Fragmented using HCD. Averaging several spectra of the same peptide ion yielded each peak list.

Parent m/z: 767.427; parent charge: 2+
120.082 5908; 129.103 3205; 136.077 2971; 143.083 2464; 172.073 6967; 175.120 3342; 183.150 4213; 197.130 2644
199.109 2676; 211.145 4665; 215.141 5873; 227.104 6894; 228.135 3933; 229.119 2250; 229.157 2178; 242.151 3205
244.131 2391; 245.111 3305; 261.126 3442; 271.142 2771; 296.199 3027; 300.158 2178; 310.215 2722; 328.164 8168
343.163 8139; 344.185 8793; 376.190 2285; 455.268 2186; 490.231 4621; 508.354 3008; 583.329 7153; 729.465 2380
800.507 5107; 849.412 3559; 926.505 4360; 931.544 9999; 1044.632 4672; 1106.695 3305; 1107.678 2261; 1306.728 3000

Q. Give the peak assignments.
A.
175.120 y1 +R
729.465 y6
800.507 y7 +A
931.544 y8 +M
1044.632 y9 +I
1306.728 y11 +DF
228.135 b2 +[Carbamyl]-AI
343.163 b3 +D
490.231 b4 +F
376.190 IDF internal
120.082 imm. F

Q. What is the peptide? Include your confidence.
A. [Carbamyl]-AIDFIMAALELKR, probability 99%

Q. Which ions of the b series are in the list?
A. b2, b3 and b4.

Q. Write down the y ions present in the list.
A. y1, y6, y7, y8, y9 and y11.